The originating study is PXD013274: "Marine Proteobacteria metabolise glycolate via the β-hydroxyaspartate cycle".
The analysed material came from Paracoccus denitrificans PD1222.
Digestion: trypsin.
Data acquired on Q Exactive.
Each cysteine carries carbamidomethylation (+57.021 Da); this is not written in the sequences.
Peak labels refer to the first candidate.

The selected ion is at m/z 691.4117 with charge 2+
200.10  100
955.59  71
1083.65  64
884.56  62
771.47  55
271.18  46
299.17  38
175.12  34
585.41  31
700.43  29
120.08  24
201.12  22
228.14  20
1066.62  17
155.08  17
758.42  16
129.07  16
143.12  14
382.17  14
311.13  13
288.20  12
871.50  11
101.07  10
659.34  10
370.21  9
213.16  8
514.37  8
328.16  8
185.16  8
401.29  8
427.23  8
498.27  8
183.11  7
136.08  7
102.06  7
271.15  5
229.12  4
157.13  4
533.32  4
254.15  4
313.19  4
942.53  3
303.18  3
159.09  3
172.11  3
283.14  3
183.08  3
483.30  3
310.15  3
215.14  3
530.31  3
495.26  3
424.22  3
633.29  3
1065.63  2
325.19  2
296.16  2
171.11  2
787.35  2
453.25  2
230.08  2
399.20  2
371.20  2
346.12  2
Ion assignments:
| m/z | ion |
|---|---|
| 200.10 | b3 |
| 955.59 | y9 |
| 1083.65 | y10 |
| 884.56 | y8 |
| 771.47 | y7 |
| 271.18 | y2-NH3 |
| 299.17 | b4 |
| 175.12 | y1 |
| 585.41 | y5 |
| 700.43 | y6 |
| 228.14 | VQ internal |
| 1066.62 | y10-NH3 |
| 129.07 | b2 |
| 143.12 | AV-CO internal |
| 288.20 | y2 |
| 101.07 | a2 |
| 370.21 | AVQA internal |
| 514.37 | y4 |
| 401.29 | y3 |
| 427.23 | b5 |
| 498.27 | b6 |
| 533.32 | y10-H2O 2+ |
| 313.19 | QAL internal |
| 172.11 | a3 |
| 171.11 | AV internal |
Ranked matches:
1) AGAVQALADALLLR, probability 0.99
Modifications: none | Calculated monoisotopic mass: 1380.8089 Da | Precursor mass error: -0.0 ppm | Bond coverage: 12 of 13 | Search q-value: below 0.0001 | Organism: Paracoccus denitrificans | Precursor neutral mass: 1380.809 Da | Residues whose order the peaks leave open: A1-G2
Apparently also in the isolation window: DLNDTEVLEVAIVENIQR/3 at m/z 690.70, with b2 229.12, y2 303.18, y4 530.31, y5 659.34, y6 758.42, b7 787.35, y7 871.50